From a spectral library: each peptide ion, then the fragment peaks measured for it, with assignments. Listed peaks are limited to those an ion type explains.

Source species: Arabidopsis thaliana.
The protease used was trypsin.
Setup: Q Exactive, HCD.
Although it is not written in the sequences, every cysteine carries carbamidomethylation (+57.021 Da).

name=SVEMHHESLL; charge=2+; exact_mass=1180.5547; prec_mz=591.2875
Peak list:
102.055;34 = E immonium
110.072;88 = H immonium
114.092;32 = y1-H2O+
132.102;81 = y1+
159.113;999 = a2+
173.129;70 = int(SL-CO)
187.108;283 = b2+
201.124;51 = int(SL)
245.187;66 = y2+
267.110;66 = int(HE)
275.126;66 = int(HH)
316.151;87 = b3+
336.131;32 = int(HES-H2O)
354.139;37 = int(HES)
380.140;22 = int(EMH-H2O)
398.151;56 = int(EMH)
406.167;30 = int(MHH)
416.675;26 = b7-H2O++
425.681;116 = b7++
460.191;168 = b8-H2O++
467.228;26 = int(HESL)
469.197;217 = b8++
491.202;26 = int(HHES)
516.734;26 = b9-H2O++
535.210;95 = int(EMHH)
556.257;46 = a5+
584.252;62 = b5+
598.322;104 = y5+
693.317;40 = a6+
721.311;77 = b6+
735.385;66 = y6+
850.355;82 = b7+
866.424;39 = y7+
919.377;100 = b8-H2O+
937.387;116 = b8+
977.455;42 = y8-H2O+
995.466;94 = y8+
$$$$
Chance of being right: 99%

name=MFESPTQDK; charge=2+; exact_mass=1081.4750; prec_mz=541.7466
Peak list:
102.055;31 = E immonium
104.053;282 = M immonium
120.081;217 = F immonium
129.103;193 = y1-H2O+
130.087;55 = y1-NH3+
147.113;103 = y1+
157.098;43 = int(SP-CO)
185.093;44 = int(SP)
249.124;80 = int(FE-CO)
251.122;999 = a2+
262.141;51 = y2+
277.117;79 = int(FE)
279.117;160 = b2+
294.654;30 = y5++
309.157;46 = int(PTQ-H2O)
327.167;57 = int(PTQ)
372.187;56 = y3-H2O+
373.173;85 = y3-NH3+
390.199;71 = y3+
408.161;51 = b3+
414.200;34 = int(SPTQ)
442.195;134 = int(PTQD)
491.246;69 = y4+
570.291;80 = y5-H2O+
588.300;424 = y5+
657.322;41 = y6-H2O+
675.332;394 = y6+
786.365;191 = y7-H2O+
804.375;336 = y7+
933.430;31 = y8-H2O+
951.442;159 = y8+
$$$$
Chance of being right: 99%

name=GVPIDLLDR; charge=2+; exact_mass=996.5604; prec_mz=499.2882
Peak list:
129.103;314 = a2+
175.119;284 = y1+
326.171;151 = int(PID)
403.230;83 = y3+
421.243;295 = y7++
516.315;262 = y4+
631.342;999 = y5+
744.427;386 = y6+
841.481;292 = y7+
$$$$
Chance of being right: 99%

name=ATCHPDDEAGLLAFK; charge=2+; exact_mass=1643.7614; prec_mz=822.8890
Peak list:
110.072;965 = H immonium
120.081;608 = F immonium
129.103;721 = y1-H2O+
130.087;383 = y1-NH3+
133.043;310 = C(cam) immonium
147.113;823 = y1+
270.103;261 = int(CH-CO)
276.171;136 = y2-H2O+
294.182;999 = y2+
298.098;351 = int(CH)
315.113;457 = b3-H2O+
328.115;189 = int(PDD)
365.220;507 = y3+
442.187;842 = a4+
457.156;145 = int(PDDE)
470.182;591 = b4+
478.304;342 = y4+
527.700;161 = b10++
584.242;150 = b11++
585.221;124 = int(PDDEAG)
647.828;140 = y12-H2O++
648.411;158 = y6+
656.833;211 = y12++
719.445;138 = y7+
736.846;148 = y13++
797.288;143 = b7+
848.497;129 = y8+
963.514;114 = y9+
1054.388;499 = b10+
1167.477;449 = b11+
1175.600;750 = y11+
$$$$
Chance of being right: 99%